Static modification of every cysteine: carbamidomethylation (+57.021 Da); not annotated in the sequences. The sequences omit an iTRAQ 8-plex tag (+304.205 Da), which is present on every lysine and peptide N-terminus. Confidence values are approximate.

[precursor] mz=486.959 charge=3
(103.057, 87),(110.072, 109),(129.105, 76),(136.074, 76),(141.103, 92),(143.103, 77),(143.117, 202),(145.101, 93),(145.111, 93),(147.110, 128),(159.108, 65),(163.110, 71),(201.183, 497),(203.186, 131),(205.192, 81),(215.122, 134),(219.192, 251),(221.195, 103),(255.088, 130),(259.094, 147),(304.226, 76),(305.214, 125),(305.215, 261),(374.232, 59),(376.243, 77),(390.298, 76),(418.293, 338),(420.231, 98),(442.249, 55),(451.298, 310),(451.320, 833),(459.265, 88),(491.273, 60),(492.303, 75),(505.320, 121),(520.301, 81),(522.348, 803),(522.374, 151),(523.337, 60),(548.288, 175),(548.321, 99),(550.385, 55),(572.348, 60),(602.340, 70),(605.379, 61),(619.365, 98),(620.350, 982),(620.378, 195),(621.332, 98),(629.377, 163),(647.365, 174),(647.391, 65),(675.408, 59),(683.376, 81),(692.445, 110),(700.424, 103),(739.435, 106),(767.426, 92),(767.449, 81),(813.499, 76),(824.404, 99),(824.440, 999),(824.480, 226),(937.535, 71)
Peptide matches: {"ISDFGLAK": "50%", "LSDFGLAK": "50%"}
Precursor neutral mass: 1457.855 Da
Peak labels under the best match:
(103.057, 87) = none,(110.072, 109) = none,(129.105, 76) = none,(136.074, 76) = none,(141.103, 92) = none,(143.103, 77) = none,(143.117, 202) = none,(145.101, 93) = none,(145.111, 93) = none,(147.110, 128) = none,(159.108, 65) = none,(163.110, 71) = none,(201.183, 497) = none,(203.186, 131) = none,(205.192, 81) = none,(215.122, 134) = none,(219.192, 251) = none,(221.195, 103) = none,(255.088, 130) = none,(259.094, 147) = none,(304.226, 76) = none,(305.214, 125) = none,(305.215, 261) = none,(374.232, 59) = none,(376.243, 77) = none,(390.298, 76) = a1,(418.293, 338) = b1,(420.231, 98) = none,(442.249, 55) = none,(451.298, 310) = none,(451.320, 833) = y1,(459.265, 88) = none,(491.273, 60) = none,(492.303, 75) = none,(505.320, 121) = b2,(520.301, 81) = none,(522.348, 803) = y2,(522.374, 151) = none,(523.337, 60) = none,(548.288, 175) = none,(548.321, 99) = none,(550.385, 55) = none,(572.348, 60) = none,(602.340, 70) = b3-H2O,(605.379, 61) = none,(619.365, 98) = none,(620.350, 982) = b3,(620.378, 195) = none,(621.332, 98) = none,(629.377, 163) = none,(647.365, 174) = none,(647.391, 65) = none,(675.408, 59) = none,(683.376, 81) = none,(692.445, 110) = y4,(700.424, 103) = none,(739.435, 106) = none,(767.426, 92) = b4,(767.449, 81) = none,(813.499, 76) = none,(824.404, 99) = none,(824.440, 999) = b5,(824.480, 226) = none,(937.535, 71) = b6

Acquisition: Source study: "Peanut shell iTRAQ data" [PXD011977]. This one is from Arachis hypogaea. The sample: run type: fraction series; material: shell; extract: high-pH reversed-phase peptide fraction; itraq channels: mixed treatment conditions. Digestion enzyme: trypsin. Data acquired on TripleTOF 5600.